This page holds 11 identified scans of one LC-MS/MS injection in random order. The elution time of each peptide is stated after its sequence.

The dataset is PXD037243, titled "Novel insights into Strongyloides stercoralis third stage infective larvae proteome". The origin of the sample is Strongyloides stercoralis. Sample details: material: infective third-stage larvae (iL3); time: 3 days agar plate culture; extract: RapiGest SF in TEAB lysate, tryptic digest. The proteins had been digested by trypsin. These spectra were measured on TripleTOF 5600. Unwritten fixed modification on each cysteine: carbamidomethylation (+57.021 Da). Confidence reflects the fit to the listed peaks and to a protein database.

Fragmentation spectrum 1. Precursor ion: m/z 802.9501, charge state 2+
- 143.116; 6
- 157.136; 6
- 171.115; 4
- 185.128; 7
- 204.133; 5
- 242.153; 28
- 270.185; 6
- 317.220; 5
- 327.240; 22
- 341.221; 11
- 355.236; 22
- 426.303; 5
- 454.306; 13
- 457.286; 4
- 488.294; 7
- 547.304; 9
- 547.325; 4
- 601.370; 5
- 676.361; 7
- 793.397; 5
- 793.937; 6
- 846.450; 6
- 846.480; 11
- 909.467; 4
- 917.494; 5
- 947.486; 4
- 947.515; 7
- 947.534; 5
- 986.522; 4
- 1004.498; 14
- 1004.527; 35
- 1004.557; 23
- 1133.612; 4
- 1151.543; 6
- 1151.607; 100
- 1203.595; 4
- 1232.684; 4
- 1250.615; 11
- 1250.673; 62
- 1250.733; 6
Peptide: ALGIVFGTGLETEIGK (very strong)
Peak identities:
mz,ion
157.136,a2
171.115,internal LG
185.128,b2
204.133,y2
242.153,b3
270.185,internal GIV
317.220,y3
327.240,a4
355.236,b4
454.306,b5
547.304,y5
601.370,b6
676.361,y6
793.937,p-H2O^2+
846.450,y8
947.515,y9
986.522,y10-H2O
1004.527,y10
1133.612,y11-H2O
1151.607,y11
1250.673,y12
tR = 17.5 min

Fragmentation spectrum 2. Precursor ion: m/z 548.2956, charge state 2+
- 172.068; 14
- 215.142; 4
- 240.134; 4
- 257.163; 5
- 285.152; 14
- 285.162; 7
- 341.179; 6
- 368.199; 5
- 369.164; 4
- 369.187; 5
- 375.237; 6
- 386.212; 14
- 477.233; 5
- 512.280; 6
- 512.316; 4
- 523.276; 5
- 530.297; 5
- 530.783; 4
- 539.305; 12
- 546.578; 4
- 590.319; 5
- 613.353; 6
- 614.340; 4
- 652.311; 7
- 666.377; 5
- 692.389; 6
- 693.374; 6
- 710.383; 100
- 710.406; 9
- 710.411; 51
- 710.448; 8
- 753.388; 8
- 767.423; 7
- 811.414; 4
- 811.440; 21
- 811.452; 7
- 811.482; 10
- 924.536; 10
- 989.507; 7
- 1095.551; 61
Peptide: GNLTPTHTVR (strong)
Peak identities:
mz,ion
172.068,b2
257.163,a3
285.152,b3
368.199,b4-H2O
375.237,y3
613.353,y5
692.389,y6-H2O
693.374,y6-NH3
710.406,y6
811.440,y7
924.536,y8
tR = 4.7 min

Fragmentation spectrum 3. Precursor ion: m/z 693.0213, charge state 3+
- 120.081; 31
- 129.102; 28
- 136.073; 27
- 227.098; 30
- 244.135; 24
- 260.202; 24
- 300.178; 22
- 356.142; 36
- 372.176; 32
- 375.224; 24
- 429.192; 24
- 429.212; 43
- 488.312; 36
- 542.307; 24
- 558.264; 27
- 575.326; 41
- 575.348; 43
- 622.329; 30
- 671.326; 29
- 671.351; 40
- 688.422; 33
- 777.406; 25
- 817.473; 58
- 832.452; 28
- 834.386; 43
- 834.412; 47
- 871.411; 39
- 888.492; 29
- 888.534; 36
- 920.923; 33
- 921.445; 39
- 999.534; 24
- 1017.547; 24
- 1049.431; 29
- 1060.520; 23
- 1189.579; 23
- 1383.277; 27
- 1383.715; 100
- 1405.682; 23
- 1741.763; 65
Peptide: IWELEYPEEAEISLDKL (very strong)
Peak identities:
mz,ion
136.073,imm. Y
260.202,y2
300.178,b2
375.224,y3
429.212,b3
488.312,y4
542.307,b4
558.264,internal WELE
575.348,y5
622.329,y11^2+
671.351,b5
688.422,y6
817.473,y7
834.412,b6
888.492,y8
999.534,y9-H2O
1017.547,y9
1060.520,b8
tR = 20.1 min

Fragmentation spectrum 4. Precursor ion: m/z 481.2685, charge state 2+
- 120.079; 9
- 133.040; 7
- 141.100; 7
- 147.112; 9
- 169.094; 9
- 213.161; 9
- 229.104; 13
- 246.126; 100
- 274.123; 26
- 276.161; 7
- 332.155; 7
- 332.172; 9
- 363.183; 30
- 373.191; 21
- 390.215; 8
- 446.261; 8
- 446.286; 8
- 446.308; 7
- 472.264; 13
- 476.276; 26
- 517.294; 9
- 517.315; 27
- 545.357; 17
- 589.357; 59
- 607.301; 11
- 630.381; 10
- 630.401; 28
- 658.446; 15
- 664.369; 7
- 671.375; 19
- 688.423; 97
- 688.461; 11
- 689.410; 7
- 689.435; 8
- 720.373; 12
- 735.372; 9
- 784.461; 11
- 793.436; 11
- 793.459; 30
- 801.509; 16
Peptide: CLVLLSEK (strong)
Peak identities:
mz,ion
147.112,y1
213.161,internal LV
246.126,a2
274.123,b2
276.161,y2
363.183,y3
373.191,b3
472.264,p-H2O^2+
476.276,y4
589.357,y5
688.423,y6
801.509,y7
tR = 11.3 min

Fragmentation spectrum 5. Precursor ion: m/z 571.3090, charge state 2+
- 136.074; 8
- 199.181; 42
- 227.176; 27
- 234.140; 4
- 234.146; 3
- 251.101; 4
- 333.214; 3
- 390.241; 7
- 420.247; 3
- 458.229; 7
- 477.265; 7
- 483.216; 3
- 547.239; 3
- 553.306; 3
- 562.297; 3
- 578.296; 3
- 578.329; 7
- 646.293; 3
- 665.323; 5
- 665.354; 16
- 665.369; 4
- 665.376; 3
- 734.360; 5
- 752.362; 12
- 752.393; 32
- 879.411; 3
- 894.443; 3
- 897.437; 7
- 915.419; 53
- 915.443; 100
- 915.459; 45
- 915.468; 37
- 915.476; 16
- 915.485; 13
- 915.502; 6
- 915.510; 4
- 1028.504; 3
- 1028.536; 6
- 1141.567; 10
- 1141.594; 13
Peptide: LIYSSTGSVSK (very strong)
Peak identities:
mz,ion
136.074,imm. Y
199.181,a2
227.176,b2
234.146,y2
333.214,y3
390.241,b3
420.247,y4
458.229,y9^2+
477.265,b4
562.297,p-H2O^2+
665.354,b6
734.360,y8-H2O
752.393,y8
897.437,y9-H2O
915.443,y9
1028.536,y10
tR = 7.5 min

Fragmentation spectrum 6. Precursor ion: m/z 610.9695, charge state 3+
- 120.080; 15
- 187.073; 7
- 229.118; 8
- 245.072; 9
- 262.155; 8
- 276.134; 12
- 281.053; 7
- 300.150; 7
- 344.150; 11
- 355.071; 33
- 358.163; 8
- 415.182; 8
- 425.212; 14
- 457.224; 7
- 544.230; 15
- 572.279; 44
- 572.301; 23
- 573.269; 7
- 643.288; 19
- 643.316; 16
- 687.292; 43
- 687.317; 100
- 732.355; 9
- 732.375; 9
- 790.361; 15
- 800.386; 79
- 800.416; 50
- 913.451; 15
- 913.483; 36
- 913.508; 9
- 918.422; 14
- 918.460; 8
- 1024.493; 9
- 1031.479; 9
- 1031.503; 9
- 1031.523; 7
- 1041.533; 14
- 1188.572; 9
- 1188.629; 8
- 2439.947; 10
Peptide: DAIDEVFQILDFYSR (very strong)
Peak identities:
mz,ion
120.080,imm. F
187.073,b2
229.118,internal ID
262.155,y2
276.134,internal FQ
300.150,b3
358.163,internal IDE
415.182,b4
425.212,y3
544.230,b5
572.279,y4
643.288,b6
687.317,y5
790.361,b7
800.386,y6
913.483,y7
918.422,b8
1024.493,y8-NH3
1031.503,b9
1041.533,y8
tR = 26.4 min

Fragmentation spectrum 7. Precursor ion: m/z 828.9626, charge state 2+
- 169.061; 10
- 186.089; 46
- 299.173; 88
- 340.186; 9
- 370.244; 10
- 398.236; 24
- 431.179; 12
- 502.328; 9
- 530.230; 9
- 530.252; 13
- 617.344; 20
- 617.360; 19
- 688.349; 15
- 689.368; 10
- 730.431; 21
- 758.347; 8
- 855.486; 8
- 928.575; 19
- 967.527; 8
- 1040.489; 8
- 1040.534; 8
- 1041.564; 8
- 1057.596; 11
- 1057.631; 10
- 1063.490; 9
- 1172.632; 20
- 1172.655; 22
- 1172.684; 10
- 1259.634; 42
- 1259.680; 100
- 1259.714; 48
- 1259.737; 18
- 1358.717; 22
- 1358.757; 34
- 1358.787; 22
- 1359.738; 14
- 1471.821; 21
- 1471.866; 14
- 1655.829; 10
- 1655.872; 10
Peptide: GQLVSDEVVIDLIEK (very strong)
Peak identities:
mz,ion
169.061,b2-NH3
186.089,b2
299.173,b3
370.244,a4
398.236,b4
431.179,internal VSDE
502.328,y4
617.344,y5
730.431,y6
928.575,y8
1057.631,y9
1172.632,y10
1259.680,y11
1358.757,y12
1471.821,y13
tR = 18.8 min

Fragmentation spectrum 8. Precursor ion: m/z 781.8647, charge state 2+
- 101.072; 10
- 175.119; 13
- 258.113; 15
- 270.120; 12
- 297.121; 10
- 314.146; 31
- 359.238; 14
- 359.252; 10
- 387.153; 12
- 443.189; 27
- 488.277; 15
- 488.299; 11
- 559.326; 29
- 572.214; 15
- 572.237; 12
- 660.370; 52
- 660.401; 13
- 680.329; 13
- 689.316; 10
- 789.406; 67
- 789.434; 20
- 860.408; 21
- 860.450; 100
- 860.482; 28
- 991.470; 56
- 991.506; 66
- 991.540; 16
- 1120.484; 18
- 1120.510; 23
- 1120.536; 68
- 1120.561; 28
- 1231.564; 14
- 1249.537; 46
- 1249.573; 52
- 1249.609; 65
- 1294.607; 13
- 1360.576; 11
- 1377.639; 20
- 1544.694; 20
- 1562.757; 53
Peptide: NAQEEMAETAEALR (very strong)
Peak identities:
mz,ion
101.072,imm. Q
175.119,y1
297.121,b3-NH3
314.146,b3
359.238,y3
387.153,internal QEE
443.189,b4
488.277,y4
559.326,y5
572.237,b5
660.370,y6
689.316,y12^2+
789.406,y7
860.450,y8
991.506,y9
1120.536,y10
1231.564,y11-H2O
1249.573,y11
1377.639,y12
tR = 11.8 min

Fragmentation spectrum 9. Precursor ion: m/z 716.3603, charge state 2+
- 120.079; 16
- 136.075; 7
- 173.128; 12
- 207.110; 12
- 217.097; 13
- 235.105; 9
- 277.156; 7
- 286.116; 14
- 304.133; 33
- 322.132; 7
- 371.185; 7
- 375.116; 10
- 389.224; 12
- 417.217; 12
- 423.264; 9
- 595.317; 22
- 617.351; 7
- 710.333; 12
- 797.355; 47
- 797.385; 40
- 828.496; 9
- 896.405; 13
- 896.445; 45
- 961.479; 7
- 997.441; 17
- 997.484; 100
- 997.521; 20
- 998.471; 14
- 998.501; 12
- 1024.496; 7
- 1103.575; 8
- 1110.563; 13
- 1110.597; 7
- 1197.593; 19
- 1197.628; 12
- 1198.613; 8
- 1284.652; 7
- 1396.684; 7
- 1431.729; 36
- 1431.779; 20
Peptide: FSSITVSDGDYLK (very strong)
Peak identities:
mz,ion
120.079,imm. F
136.075,imm. Y
207.110,a2
217.097,b2-H2O
235.105,b2
277.156,internal YL
304.133,b3-H2O
375.116,internal SDGD
417.217,b4-H2O
423.264,y3
595.317,y5
710.333,y6
797.355,y7
896.445,y8
997.484,y9
1110.563,y10
1197.593,y11
1284.652,y12
tR = 12.4 min

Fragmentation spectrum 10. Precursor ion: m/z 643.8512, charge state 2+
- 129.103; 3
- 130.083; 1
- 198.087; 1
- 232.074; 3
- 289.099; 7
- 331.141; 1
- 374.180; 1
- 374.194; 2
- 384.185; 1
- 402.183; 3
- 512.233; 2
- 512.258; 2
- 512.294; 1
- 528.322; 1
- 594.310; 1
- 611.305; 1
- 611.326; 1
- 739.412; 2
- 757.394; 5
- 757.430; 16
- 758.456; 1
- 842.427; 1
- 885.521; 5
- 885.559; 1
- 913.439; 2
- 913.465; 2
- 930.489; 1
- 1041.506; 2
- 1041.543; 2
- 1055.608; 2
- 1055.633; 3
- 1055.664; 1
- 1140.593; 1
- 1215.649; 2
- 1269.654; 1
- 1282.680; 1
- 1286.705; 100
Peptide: ACGLKPTNAQVK (very strong)
Peak identities:
mz,ion
129.103,y1-H2O
232.074,b2
289.099,b3
402.183,b4
512.258,b10-H2O^2+
528.322,y10^2+
739.412,y7-H2O
757.430,y7
842.427,b8
885.521,y8
913.465,b9
1041.506,b10
1055.633,y10
1140.593,b11
1215.649,y11
1286.705,p
tR = 4.9 min

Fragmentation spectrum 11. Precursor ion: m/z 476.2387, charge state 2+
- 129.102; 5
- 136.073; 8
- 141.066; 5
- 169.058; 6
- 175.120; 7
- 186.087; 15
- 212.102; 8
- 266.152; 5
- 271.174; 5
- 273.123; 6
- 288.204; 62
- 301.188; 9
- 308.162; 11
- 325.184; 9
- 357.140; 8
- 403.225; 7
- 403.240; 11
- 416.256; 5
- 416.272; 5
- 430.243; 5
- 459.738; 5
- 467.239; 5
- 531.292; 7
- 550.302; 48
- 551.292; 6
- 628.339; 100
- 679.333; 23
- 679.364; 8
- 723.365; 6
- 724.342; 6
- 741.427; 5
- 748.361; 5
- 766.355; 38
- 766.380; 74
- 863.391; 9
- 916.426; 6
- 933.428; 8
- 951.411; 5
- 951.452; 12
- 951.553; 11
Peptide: ANSEFDLR (strong)
Peak identities:
mz,ion
169.058,b2-NH3
175.120,y1
186.087,b2
271.174,y2-NH3
273.123,b3
288.204,y2
403.225,y3
550.302,y4
679.333,y5
748.361,y6-H2O
766.380,y6
863.391,y7-NH3
951.452,p
tR = 9.2 min